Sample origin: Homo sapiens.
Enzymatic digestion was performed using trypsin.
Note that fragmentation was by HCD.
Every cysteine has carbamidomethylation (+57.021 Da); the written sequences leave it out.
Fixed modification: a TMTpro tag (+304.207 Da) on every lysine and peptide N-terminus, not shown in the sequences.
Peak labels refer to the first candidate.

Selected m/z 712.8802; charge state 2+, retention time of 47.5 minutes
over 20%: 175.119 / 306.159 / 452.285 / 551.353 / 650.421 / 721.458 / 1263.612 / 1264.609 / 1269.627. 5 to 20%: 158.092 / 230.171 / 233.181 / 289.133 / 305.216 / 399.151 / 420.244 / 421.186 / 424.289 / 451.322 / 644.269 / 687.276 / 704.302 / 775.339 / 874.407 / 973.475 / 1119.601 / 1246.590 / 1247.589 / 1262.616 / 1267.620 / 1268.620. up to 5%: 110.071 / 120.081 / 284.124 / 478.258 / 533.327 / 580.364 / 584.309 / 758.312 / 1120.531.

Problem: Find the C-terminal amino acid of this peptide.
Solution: R (arginine).

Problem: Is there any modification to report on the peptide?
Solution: Nope.

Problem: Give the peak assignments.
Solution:
m/z 175.119: y1
m/z 306.159: y2
m/z 421.186: y3
m/z 704.302: y6
m/z 775.339: y7
m/z 874.407: y8
m/z 973.475: y9
m/z 452.285: b1
m/z 551.353: b2
m/z 650.421: b3
m/z 721.458: b4
m/z 1119.601: b8
m/z 158.092: y1-NH3
m/z 289.133: y2-NH3
m/z 687.276: y6-NH3
m/z 758.312: y7-NH3
m/z 424.289: a1
m/z 284.124: internal PGE
m/z 399.151: internal PGED
m/z 120.081: immonium F
m/z 305.216: cleaved tag

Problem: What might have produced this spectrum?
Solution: FVVAPGEDMR
Certainty: 99%

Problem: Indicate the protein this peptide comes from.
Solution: Thiol S-methyltransferase TMT1B (TMT1B, Q6UX53), residues 122 to 131.

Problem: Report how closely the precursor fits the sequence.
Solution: Since the calculated m/z is 712.8800, the error works out to +0.3 ppm.

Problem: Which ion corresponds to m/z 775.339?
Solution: The peak at m/z 775.339 is the ion y7, which here means the last 7 residues (APGEDMR), charge 1+.

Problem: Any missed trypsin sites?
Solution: Zero.